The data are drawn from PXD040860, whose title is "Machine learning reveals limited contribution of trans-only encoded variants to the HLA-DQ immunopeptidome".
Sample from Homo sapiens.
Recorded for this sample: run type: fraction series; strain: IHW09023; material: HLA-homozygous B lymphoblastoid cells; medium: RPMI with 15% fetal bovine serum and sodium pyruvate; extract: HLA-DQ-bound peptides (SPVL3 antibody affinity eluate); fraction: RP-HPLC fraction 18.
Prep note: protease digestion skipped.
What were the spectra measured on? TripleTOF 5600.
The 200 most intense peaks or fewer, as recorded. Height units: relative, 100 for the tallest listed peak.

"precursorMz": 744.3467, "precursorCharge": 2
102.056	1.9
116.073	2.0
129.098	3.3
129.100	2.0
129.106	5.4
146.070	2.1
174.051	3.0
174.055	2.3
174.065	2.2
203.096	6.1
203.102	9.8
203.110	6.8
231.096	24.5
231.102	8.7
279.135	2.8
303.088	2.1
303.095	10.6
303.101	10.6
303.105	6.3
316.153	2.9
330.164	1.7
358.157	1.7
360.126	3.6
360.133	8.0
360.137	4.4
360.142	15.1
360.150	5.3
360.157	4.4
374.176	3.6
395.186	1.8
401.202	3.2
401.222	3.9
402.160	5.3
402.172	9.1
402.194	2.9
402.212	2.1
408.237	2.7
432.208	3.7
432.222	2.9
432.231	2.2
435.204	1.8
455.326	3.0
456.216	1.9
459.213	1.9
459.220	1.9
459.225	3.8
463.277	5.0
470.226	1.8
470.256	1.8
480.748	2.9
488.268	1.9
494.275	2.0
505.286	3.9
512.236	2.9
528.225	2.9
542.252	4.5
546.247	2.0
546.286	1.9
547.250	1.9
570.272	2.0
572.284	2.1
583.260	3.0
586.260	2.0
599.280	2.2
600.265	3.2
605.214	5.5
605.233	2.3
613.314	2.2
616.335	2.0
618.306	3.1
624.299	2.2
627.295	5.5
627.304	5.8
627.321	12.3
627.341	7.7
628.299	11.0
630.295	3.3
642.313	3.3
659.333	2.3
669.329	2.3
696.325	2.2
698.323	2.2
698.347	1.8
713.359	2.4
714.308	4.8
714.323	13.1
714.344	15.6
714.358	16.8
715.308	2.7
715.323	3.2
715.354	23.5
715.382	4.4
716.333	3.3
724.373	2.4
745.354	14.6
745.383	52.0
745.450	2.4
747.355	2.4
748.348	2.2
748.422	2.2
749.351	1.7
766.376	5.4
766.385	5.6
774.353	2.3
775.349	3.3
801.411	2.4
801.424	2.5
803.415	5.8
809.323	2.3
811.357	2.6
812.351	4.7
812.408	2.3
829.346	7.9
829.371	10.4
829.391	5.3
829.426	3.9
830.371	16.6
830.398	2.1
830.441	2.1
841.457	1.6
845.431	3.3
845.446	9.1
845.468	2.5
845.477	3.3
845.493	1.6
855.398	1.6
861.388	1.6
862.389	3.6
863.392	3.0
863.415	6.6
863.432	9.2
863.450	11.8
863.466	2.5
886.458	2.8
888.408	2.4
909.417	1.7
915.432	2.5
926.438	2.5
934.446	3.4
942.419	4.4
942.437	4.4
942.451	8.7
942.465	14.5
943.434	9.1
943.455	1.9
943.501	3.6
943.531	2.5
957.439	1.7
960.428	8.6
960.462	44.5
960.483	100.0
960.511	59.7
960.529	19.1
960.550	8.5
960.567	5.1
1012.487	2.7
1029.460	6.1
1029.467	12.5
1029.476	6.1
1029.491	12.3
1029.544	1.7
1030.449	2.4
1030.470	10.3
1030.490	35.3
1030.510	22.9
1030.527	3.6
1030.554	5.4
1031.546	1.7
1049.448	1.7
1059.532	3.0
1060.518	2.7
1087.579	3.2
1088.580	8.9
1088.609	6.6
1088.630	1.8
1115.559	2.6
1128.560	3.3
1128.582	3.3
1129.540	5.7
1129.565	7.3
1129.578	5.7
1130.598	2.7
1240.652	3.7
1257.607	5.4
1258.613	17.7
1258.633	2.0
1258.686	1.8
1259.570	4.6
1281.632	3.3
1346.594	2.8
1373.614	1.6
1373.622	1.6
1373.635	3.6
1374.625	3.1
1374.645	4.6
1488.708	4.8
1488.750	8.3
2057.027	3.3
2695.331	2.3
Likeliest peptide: TEEVSLDSPEREP
Posterior probability: 0.90
Modified residues: none
Formula: C61H98N16O27
Calculated mass: 1486.6787 Da
Precursor error: +0.1 ppm
Backbone bonds with an ion: 9 of 12
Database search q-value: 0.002
Protein: Sorting nexin-2 (SNX2, O60749)
Species: Homo sapiens
Neutral mass: 1486.679 Da
Peak annotations: 231.096 [b2] | 714.344 [y6] | 360.142 [b3] | 1029.491 [y9] | 829.371 [y7] | 203.102 [a2] | 942.451 [y8] | 627.304 [y5] | 1257.607 [y11] | 812.351 [y7-NH3] | 401.222 [y3] | 1128.560 [y10] | 528.225 [b5-H2O] | 512.236 [y4-H2O] | 1012.487 [y9-NH3] | 811.357 [y7-H2O] | 774.353 [b7] | 659.333 [b6] | 696.325 [y6-H2O] | 546.247 [b5] | 116.073 [y1] | 102.056 [immonium E] | 943.455 [y8 iso1] | 459.213 [b4] | 861.388 [b8]